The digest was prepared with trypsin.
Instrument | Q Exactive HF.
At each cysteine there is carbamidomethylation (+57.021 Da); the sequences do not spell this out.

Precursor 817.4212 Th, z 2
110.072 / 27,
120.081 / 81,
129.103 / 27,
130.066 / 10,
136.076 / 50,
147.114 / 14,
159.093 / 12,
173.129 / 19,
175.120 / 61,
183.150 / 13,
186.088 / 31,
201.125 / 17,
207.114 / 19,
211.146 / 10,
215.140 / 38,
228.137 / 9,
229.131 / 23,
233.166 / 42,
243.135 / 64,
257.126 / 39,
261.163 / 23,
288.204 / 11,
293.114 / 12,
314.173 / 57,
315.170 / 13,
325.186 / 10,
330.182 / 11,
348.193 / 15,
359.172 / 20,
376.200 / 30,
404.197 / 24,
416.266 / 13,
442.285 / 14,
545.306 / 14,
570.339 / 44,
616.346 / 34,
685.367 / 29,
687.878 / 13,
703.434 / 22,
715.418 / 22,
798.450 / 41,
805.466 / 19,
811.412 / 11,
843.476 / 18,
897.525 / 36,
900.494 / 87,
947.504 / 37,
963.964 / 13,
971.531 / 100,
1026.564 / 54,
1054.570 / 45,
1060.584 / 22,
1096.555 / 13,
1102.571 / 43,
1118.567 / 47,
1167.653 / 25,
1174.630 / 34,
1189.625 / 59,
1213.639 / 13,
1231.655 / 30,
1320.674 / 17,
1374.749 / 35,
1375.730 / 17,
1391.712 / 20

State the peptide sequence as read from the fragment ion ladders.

The neutral mass calculated from the precursor m/z 817.4212 and charge 2+ is 1632.828 Da.

Series: y; read from: C-terminus; start: water plus a proton (19.018):
y1 175.120: +156.102 = R
y2 288.204: +113.084 = L/I
y 570.339: +282.135 = an unresolved gap
y 685.367: +115.028 = D
y 798.450: +113.083 = L/I
y 897.525: +99.075 = V
y 1026.564: +129.039 = E
y 1189.625: +163.061 = Y
y 1320.674: +131.049 = M
y 1391.712: +71.038 = A
Difference between MH+ and the last y ion: 242.12 = possibly E + L/I, or K + N

We read the b series from the N-terminus, starting from a proton (1.007):
b2 243.135: +242.128 = possibly E + L/I, or K + N
b3 314.173: +71.038 = A

Combined: (242.128 Da)AMYEVLD(282.135 Da)LR. These steps give only the mass of each gap. Each L may be isoleucine.

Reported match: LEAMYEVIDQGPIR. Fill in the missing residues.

242.128 Da is LE, whose residues add up to 242.127.
282.135 Da is QGP, whose residues add up to 282.133.
Peptide mass: 1632.818 Da (calculated).

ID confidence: confident
Assignments:
136.08,immonium Y
175.12,y1
215.14,a2
243.14,b2
288.20,y2
314.17,b3
570.34,y5
685.37,y6
798.45,y7
897.53,y8
1026.56,y9
1189.63,y10
1320.67,y11
1391.71,y12